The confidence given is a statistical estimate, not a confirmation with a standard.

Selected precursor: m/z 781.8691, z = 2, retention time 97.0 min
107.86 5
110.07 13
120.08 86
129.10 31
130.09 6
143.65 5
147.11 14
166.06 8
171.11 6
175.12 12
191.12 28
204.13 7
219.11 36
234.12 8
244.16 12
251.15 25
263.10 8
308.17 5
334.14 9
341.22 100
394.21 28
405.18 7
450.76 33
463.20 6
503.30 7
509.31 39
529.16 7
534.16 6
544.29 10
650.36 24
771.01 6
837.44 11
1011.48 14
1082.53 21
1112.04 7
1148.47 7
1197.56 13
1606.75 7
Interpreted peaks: y(3) at 341.22 | imm. F at 120.08 | y(5) at 509.31 | b(2) at 219.11 | y(1)-H2O at 129.10 | a(2) at 191.12 | y(10) at 1082.53 | y(9) at 1011.48 | y(1) at 147.11 | y(11) at 1197.56 | y(2) at 244.16 | y(8) at 837.44 | int AFD at 334.14 | int FD at 263.10 | b(4)-H2O at 463.20 | y(1)-NH3 at 130.09
Rank 1: FAFDAC(pam)NDVPAPPK
Match confidence: probable
Modifications: propionamide on C6
Monoisotopic mass: 1561.7235 Da
Precursor neutral mass: 1561.724 Da

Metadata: Sample: Mus musculus. Proteolytic enzyme: trypsin. Mass spectrometer: Q Exactive Plus.